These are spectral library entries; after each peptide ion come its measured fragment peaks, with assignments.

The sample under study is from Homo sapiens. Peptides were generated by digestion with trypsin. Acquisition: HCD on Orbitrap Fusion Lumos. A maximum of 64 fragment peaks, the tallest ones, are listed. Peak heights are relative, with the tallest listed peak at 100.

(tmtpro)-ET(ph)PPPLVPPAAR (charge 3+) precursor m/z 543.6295
167.12 3 PP-CO internal
175.12 6 y1
178.40 8
183.15 4 PL-CO internal
195.11 2 PP internal
207.63 3 y4²⁺
211.14 4 PL internal
256.15 23 y5²⁺
259.15 3
266.15 2 PPA internal
284.67 3
293.18 2
293.68 44
302.17 3
305.21 3 tag ion
307.68 20
308.20 3 PPL internal
310.21 2 PLV internal
342.21 12
344.72 3
354.21 4
355.20 4
356.20 10
356.67 3
384.71 2
391.19 28
393.23 10
397.22 2 y4-NH3
404.73 5
405.19 13
406.26 3 a1
410.75 3 y8²⁺
414.25 20 y4
418.30 2
434.26 8 b1
447.27 3
451.27 5
451.32 4
453.72 3
459.28 9 y9²⁺
461.27 3
493.29 3
494.27 11 y5-NH3
499.28 4
504.32 2 PPPLV internal
511.30 100 y5
516.29 3
517.29 49 b2-H3PO4
555.27 2
570.36 7
603.34 4
610.37 22 y6
614.35 28 b3-H3PO4
615.27 19 b2
711.40 4 b4-H3PO4
712.32 19 b3
723.45 17 y7
809.38 3 b4
820.50 50 y8
893.54 3
917.55 9 y9
921.53 7 b6-H3PO4
1019.51 4 b6
1020.60 3 b7-H3PO4
Match confidence: near certain, 99%

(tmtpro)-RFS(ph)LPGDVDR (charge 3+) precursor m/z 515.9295
149.48 4
149.49 3
149.49 8
149.50 14
149.50 11
149.51 5
149.51 5
149.52 5
158.09 3 y1-NH3
167.08 3
175.12 20 y1
178.40 18
178.40 5
200.14 4
208.11 4
230.17 4
231.16 12 b1²⁺
236.10 4
239.10 6
267.10 5
305.21 6 tag ion
313.70 3
324.22 3
329.66 4 y6²⁺
339.21 31 b3-H3PO4²⁺
372.25 4
373.24 6
381.75 13
388.29 5
389.21 10 y3
393.25 22
395.75 13 b4-H3PO4²⁺
448.76 4
451.32 40
457.77 4
458.25 4
476.93 3
477.27 4
482.92 9
483.27 100 p-H3PO4³⁺
489.27 32
505.29 3
530.30 19 b7-H3PO4²⁺
534.36 4
548.37 4
550.39 9
561.26 4 y5
564.40 5
579.29 5 b7²⁺
605.36 5
634.33 8
637.35 11 b9-H3PO4²⁺
643.83 10
644.33 11
646.35 9
646.84 11
647.34 13
647.44 3
651.43 7
658.31 23 y6
686.33 3 b9²⁺
694.91 4
771.40 4 y7
912.45 3
Match confidence: near certain, 99%

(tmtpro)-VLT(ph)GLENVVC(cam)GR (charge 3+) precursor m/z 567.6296
120.08 17
121.46 5
135.38 5
136.83 5
142.61 6
166.09 14
178.40 100
186.12 6
205.89 6
214.96 6
217.93 6
218.86 6
219.53 6
223.11 11
232.14 8 y2
250.35 7
257.64 7
264.43 7
274.27 8
315.22 37
324.01 7
329.22 72
352.74 8
371.76 28
375.14 11 y3-NH3
385.76 10
392.17 34 y3
404.28 29 b1
439.84 7
450.28 13
451.32 20
463.72 7
476.79 7
491.24 69 y4
507.30 16
517.37 10 b2
518.35 8
556.84 10
590.31 15 y5
591.35 8
600.40 11 b3-H3PO4
657.42 46 b4-H3PO4
662.35 8
675.40 17
699.35 21
703.43 12
704.35 57 y6
704.43 15
704.64 8
742.51 14
770.51 32 b5-H3PO4
797.11 8
798.41 15
815.38 15 y7-H2O
816.37 12 y7-NH3
818.51 8
833.39 33 y7
888.51 9
1112.21 8
1388.79 8
Match confidence: near certain, 99%

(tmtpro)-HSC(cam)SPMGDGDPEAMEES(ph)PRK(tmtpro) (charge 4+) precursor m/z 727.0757
153.10 5
178.40 11
201.10 10 PM-CO internal
221.64 8 b1²⁺
227.10 7 PE internal
229.10 5 PM internal
265.16 8 b2²⁺
298.14 5 PEA internal
305.21 5 tag ion
322.17 7
331.17 11
334.18 24 y5³⁺
336.17 8 b3-H2O²⁺
343.18 18
345.17 11 b3²⁺
352.74 27 y3²⁺
374.69 8
379.68 51 b4-H2O²⁺
388.69 26 b4²⁺
391.71 9
401.15 10 PMGD internal
414.28 6 a1
423.22 5
428.21 11 b5-H2O²⁺
437.21 8 b5²⁺
442.27 22 b1
451.32 9 y1
451.77 7 y5-H3PO4²⁺
487.26 6
502.73 8 b6²⁺
529.30 14 b2
573.20 18 PMGDGD internal
581.81 6 y7-H3PO4²⁺
588.76 10 b8²⁺
617.33 18 y8-H3PO4²⁺
646.40 6
661.34 6 a3
666.32 8 y8²⁺
674.78 15 b10²⁺
678.40 12
681.85 10 y9-H3PO4²⁺
685.36 4
689.34 16 b3
694.38 9
700.38 6
704.47 17 y3
710.64 5 y16³⁺
721.37 6
730.38 100 y10-H3PO4²⁺
739.38 11
748.37 13 a4
758.36 15 b4-H2O
776.37 34 b4
779.37 41 y10²⁺
787.89 6 y11-H3PO4²⁺
816.40 19 y12-H3PO4²⁺
865.39 9 y12²⁺
873.92 11 y13-H3PO4²⁺
902.43 36 y14-H3PO4²⁺
951.41 12 y14²⁺
967.95 14 y15-H3PO4²⁺
1016.47 17 y16-H3PO4²⁺
1304.63 5
1348.56 8 b10
Match confidence: near certain, 99%